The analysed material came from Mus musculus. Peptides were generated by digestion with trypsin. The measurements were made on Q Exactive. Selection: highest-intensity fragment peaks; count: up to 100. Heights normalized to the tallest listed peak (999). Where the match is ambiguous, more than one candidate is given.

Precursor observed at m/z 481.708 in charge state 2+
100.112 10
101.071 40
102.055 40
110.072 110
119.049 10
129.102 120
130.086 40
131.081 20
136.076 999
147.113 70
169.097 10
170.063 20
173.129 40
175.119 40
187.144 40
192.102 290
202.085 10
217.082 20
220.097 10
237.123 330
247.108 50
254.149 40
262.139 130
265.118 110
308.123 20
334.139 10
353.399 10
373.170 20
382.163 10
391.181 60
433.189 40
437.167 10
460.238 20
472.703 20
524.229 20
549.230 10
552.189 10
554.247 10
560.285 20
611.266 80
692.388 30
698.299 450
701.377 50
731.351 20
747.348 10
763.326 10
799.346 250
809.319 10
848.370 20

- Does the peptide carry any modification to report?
  No modification to report.

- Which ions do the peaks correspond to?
  y1 147.11, y2 262.14, y4 524.23, y5 611.27, y6 698.30, b2 265.12, y1-H2O 129.10, y1-NH3 130.09, b2-H2O 247.11, b3-H2O 334.14, a2 237.12, parent-H2O++ 472.70, internal SSDF 437.17, immonium Y 136.08

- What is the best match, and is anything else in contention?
  TYSSDFDK (secure, 98%)

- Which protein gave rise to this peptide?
  RIKEN cDNA 2810408A11 gene (2810408A11Rik, Q6NSU2), residues 238 to 245.

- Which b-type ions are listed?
  b2.